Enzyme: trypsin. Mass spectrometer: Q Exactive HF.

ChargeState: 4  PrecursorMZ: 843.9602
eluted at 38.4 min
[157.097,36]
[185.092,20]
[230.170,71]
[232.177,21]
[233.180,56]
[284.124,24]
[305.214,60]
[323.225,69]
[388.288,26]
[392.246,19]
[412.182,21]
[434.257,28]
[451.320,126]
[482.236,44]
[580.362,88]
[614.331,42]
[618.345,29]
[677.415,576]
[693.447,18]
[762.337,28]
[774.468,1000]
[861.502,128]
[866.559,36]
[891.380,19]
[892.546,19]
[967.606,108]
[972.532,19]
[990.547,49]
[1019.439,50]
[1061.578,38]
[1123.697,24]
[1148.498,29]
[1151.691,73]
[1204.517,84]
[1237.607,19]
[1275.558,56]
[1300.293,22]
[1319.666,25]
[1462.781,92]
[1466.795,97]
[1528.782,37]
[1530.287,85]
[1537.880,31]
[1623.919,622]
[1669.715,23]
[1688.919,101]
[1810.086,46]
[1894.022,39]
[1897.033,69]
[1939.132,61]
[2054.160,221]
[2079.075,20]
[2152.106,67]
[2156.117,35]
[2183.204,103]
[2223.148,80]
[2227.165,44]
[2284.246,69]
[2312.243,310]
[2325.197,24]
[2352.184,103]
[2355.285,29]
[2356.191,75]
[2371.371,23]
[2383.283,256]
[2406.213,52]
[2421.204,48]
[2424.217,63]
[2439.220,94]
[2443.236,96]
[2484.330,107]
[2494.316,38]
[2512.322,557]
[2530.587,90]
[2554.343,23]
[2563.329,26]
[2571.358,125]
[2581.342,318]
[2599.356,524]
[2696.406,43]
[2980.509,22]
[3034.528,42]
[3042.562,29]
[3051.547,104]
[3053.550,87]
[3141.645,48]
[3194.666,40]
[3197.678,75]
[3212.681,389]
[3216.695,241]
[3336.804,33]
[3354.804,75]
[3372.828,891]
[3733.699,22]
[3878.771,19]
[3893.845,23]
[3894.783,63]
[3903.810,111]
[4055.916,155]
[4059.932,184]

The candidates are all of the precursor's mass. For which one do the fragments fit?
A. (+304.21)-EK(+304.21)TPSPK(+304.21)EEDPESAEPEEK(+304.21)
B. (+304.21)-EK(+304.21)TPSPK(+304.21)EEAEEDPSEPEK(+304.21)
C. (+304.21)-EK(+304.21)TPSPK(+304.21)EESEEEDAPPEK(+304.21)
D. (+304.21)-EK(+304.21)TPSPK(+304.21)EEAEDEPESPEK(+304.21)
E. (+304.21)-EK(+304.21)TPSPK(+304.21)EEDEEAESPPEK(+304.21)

Selected: E, (+304.21)-EK(+304.21)TPSPK(+304.21)EEDEEAESPPEK(+304.21).

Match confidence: 0.99
Fragment assignments: 451.320 = y(1), 580.362 = y(2), 677.415 = y(3), 774.468 = y(4), 861.502 = y(5), 990.547 = y(6), 1061.578 = y(7), 1319.666 = y(9), 2406.213 = y(16), 434.257 = b(1), 866.559 = b(2), 967.606 = b(3), 1151.691 = b(5), 1810.086 = b(8), 1939.132 = b(9), 2054.160 = b(10), 2183.204 = b(11), 2312.243 = b(12), 2383.283 = b(13), 2512.322 = b(14), 2599.356 = b(15), 2696.406 = b(16), 972.532 = y(6)-H2O, 2494.316 = b(14)-H2O, 2581.342 = b(15)-H2O, 1123.697 = a(5), 2284.246 = a(12), 2355.285 = a(13), 2484.330 = a(14), 2571.358 = a(15), 3372.828 = precursor, 157.097 = internal PS-CO, 185.092 = internal PS, 305.214 = cleaved tag